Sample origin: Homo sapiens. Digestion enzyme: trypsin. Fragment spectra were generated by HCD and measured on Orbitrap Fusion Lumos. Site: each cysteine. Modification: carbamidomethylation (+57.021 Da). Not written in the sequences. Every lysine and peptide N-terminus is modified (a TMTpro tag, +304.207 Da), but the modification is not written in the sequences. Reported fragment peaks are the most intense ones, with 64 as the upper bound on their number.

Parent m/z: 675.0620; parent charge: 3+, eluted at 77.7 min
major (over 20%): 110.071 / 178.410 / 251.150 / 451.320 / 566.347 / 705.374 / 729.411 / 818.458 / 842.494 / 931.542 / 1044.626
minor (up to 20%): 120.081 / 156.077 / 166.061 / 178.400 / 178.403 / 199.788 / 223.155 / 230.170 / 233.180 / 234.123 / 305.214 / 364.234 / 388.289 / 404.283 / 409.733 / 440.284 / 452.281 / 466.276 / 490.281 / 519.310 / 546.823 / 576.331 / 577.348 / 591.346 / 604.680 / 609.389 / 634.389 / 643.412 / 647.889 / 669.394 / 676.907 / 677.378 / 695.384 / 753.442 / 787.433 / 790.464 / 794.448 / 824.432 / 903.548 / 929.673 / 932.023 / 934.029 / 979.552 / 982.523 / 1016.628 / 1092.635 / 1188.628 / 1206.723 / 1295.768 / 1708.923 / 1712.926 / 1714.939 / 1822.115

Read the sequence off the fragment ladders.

Neutral mass 2022.164 Da (precursor m/z 675.0620, 3+).

y series, C-terminal end first, starting from the mass of water plus a proton (19.018):
y1 451.320: +432.302 = K(+304.21)
y2 566.347: +115.027 = D
y3 729.411: +163.064 = Y
y4 842.494: +113.083 = L/I
y5 979.552: +137.058 = H
y6 1092.635: +113.083 = L/I
How far from the last y ion to MH+? 930.54 = a stretch that the mass alone does not identify

Starting from a proton (1.007), the b series reads from the N-terminus:
b1 404.283: +403.276 = V with the terminal +304.21
b2 519.310: +115.027 = D
b3 576.331: +57.021 = G
b4 705.374: +129.043 = E
b5 818.458: +113.084 = L/I
b6 931.542: +113.084 = L/I
b7 1044.626: +113.084 = L/I

Spectrum assigned to VDGEIILHLYDK (calc. 2022.165 Da). These steps cannot tell L from I.

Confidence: very high, 99%
Marked peaks: 110.07 immonium H | 223.16 int(LH-CO) | 251.15 int(LH) | 305.21 whole tag | 364.23 int(ILH) | 404.28 b1 | 451.32 y1 | 490.28 y5++ | 519.31 b2 | 546.82 y6++ | 566.35 y2 | 576.33 b3 | 591.35 b8++ | 647.89 b9++ | 669.39 parent-NH3+++ | 677.38 a4 | 705.37 b4 | 729.41 y3 | 790.46 a5 | 818.46 b5 | 842.49 y4 | 903.55 a6 | 931.54 b6 | 979.55 y5 | 1016.63 a7 | 1044.63 b7 | 1092.64 y6